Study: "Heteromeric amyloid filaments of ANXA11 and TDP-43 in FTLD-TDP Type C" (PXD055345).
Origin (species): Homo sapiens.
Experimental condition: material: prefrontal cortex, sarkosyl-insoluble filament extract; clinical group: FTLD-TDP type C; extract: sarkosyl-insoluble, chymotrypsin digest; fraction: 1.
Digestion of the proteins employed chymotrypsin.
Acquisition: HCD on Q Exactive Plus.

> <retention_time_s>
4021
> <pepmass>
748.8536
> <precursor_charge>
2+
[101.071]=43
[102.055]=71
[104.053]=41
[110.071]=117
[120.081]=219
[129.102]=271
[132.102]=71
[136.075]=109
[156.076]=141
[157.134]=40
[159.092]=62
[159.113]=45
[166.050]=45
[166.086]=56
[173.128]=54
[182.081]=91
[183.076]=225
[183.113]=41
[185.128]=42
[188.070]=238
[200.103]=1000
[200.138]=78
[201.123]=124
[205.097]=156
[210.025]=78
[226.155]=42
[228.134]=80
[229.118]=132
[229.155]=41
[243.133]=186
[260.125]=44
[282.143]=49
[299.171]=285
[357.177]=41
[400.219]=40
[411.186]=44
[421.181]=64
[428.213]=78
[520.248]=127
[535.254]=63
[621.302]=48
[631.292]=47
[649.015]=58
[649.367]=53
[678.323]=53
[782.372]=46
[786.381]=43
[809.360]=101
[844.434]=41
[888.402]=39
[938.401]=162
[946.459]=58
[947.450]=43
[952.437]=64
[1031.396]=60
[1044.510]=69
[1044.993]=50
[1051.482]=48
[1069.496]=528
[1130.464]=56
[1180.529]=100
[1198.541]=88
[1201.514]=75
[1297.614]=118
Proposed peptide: AQVEPGEHVTGMEL
Certainty: very likely, 90%
Modified residues: none
Precursor error: -3.4 ppm
Matched intensity: 60%
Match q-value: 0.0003
Source protein: Receptor-type tyrosine-protein phosphatase S (PTPRS, Q13332)
Organism: Homo sapiens
Neutral mass: 1495.693 Da
Annotated peaks:
| m/z | ion |
|---|---|
| 101.07 | Imm-Q |
| 102.06 | Imm-E |
| 104.05 | Imm-M |
| 110.07 | Imm-H |
| 132.10 | y1 |
| 173.13 | VT-CO internal |
| 183.08 | b2-NH3 |
| 183.11 | VT-H2O internal |
| 200.10 | b2 |
| 200.14 | QV-CO internal |
| 201.12 | VT internal |
| 228.13 | QV internal |
| 229.12 | VE internal |
| 243.13 | y2-H2O |
| 282.14 | b3-NH3 |
| 299.17 | b3 |
| 357.18 | QVE internal |
| 400.22 | a4 |
| 411.19 | b4-NH3 |
| 421.18 | PGEH internal |
| 428.21 | b4 |
| 520.25 | PGEHV internal |
| 535.25 | y10^2+ |
| 621.30 | PGEHVT internal |
| 786.38 | y7 |
| 947.45 | b9 |
| 1051.48 | y10-H2O |
| 1069.50 | y10 |
| 1180.53 | y11-H2O |
| 1198.54 | y11 |
| 1297.61 | y12 |